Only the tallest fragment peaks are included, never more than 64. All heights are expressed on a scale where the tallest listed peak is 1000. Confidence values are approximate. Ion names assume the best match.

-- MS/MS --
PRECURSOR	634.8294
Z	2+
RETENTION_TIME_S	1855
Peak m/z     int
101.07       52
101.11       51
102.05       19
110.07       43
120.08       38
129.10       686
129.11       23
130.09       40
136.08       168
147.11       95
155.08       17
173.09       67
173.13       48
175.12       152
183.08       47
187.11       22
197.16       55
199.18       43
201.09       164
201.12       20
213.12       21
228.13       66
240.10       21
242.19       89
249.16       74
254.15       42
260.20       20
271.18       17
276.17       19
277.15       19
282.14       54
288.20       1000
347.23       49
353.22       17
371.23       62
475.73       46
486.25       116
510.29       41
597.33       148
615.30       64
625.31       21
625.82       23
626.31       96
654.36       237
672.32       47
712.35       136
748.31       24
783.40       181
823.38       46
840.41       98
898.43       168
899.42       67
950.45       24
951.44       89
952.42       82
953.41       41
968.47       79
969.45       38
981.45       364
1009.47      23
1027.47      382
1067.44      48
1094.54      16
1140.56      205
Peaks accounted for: 175.12 [y1 +R]; 288.20 [y2 +L]; 597.33 [y5 +PPD]; 654.36 [y6 +G]; 783.40 [y7 +E]; 898.43 [y8 +D]; 1027.47 [y9 +E]; 1140.56 [y10 +L]; 242.19 [b2 +KL]; 371.23 [b3 +E]; 486.25 [b4 +D]; 615.30 [b5 +E]; 672.32 [b6 +G]; 981.45 [b9 +PPD]; 1094.54 [b10 +L]; 271.18 [y2-17]; 353.22 [b3-18]; 101.11 [a1]; 625.82 [precursor-18^2+]; 626.31 [precursor-17^2+]; 155.08 [int. GP]; 102.05 [immonium E]; 129.11 [immonium R]
Call: KLEDEGPPDLR (prob. 0.99)
PTMs: none | Calculated mass: 1267.6408 Da | Error: +2.7 ppm | Protein: Motile sperm domain-containing protein 2 (A0A7M6UF45) | Position in protein: 19-29 | Taxon: Nasonia vitripennis | Precursor neutral mass: 1267.644 Da

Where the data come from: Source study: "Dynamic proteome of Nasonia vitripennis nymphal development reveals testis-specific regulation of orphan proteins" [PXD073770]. Organism: Nasonia vitripennis. The peptides come from proteins digested with trypsin. Recorded on Q Exactive HF.